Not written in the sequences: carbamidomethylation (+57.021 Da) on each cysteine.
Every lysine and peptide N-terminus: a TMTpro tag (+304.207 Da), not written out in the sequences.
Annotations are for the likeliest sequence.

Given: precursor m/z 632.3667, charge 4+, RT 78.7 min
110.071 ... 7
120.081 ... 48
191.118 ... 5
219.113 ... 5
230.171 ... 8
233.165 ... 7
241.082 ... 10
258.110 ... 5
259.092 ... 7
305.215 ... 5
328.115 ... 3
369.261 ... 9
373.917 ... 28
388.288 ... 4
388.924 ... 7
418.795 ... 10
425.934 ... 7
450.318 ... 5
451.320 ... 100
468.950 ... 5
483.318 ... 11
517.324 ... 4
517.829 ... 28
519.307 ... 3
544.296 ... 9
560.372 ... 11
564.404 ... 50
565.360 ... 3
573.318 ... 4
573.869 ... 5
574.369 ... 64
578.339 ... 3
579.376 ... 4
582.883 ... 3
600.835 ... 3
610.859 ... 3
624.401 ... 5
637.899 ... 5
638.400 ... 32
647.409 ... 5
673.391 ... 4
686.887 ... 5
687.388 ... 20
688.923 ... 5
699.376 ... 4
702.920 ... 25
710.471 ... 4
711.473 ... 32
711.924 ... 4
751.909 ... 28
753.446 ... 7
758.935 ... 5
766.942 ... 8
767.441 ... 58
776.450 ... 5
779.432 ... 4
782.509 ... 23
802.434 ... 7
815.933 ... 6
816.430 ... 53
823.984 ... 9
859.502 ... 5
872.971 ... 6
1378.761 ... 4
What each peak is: 120.08 imm. F, 191.12 int(AF-CO), 219.11 int(AF), 241.08 int(EE-H2O), 258.11 int(QE), 259.09 int(EE), 305.22 intact tag, 369.26 b(1)(2+), 418.80 b(2)(2+), 451.32 y(1), 483.32 b(3)(2+), 517.83 b(4)-H3PO4(2+), 564.40 y(2), 574.37 b(5)-H3PO4(2+), 638.40 b(6)-H3PO4(2+), 687.39 b(6)(2+), 702.92 b(7)-H3PO4(2+), 711.47 y(3), 751.91 b(7)(2+), 767.44 b(8)-H3PO4(2+), 782.51 y(4), 816.43 b(8)(2+), 823.98 b(9)-H3PO4(2+), 859.50 b(10)-H3PO4(2+), 872.97 b(9)(2+)
Match: KVES(+79.97)LQEEIAFLK
Conf.: near certain
Alternative assignments: none
PTMs: phosphorylation on S4
Precursor error: +1.9 ppm
Bond coverage: 10 of 12
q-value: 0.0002
Protein match: Vimentin (VIM, P08670)

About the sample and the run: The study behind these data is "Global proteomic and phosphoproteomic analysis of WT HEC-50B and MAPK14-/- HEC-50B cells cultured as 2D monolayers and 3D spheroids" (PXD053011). Sample origin: Homo sapiens. Conditions of this sample: strain: HEC-50B; material: cells; time: 12 days culture; extract: phosphopeptides (Fe-NTA enrichment); mixed conditions: wild type and MAPK14 knockout, 2D monolayer and 3D spheroid; fraction: 1. The sample was digested using trypsin. The peptide ions were fragmented by HCD; the mass spectrometer was Orbitrap Exploris 480.